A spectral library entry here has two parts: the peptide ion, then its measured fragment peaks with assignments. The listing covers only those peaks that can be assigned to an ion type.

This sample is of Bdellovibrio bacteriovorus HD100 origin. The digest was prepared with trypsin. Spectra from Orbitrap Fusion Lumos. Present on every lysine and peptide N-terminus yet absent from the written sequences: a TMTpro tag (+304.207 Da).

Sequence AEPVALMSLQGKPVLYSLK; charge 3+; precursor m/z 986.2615
305.214  29 (tag ion)
348.255  8 (a_1)
376.251  43 (b_1)
451.319  54 (y_1)
477.298  16 (a_2)
490.331  8 (int GK)
505.293  90 (b_2)
564.403  22 (y_2)
602.345  7 (b_3)
651.435  47 (y_3)
673.422  9 (a_4)
701.414  41 (b_4)
772.451  49 (b_5)
778.503  5 (y_8^2)
779.010  8 (y_8^2 isotope)
807.015  21 (y_9^2)
814.498  43 (y_4)
871.042  10 (y_10^2)
885.535  37 (b_6)
917.539  75 (b_12^2)
927.582  36 (y_5)
1015.597  15 (b_14^2)
1016.573  22 (b_7)
1026.652  6 (y_6)
1072.138  8 (b_15^2)
1072.643  12 (b_15^2 isotope)
1085.597  7 (b_8-H2O)
1093.167  6 (y_14^2)
1103.607  14 (b_8)
1123.701  100 (y_7)
1153.677  9 (b_16^2)
1198.679  10 (b_9-H2O)
1216.690  7 (b_9)
1226.748  13 (y_17^2)
1344.747  14 (b_10)
1613.020  12 (y_9)
1941.192  5 (y_12)
Reliability: 99%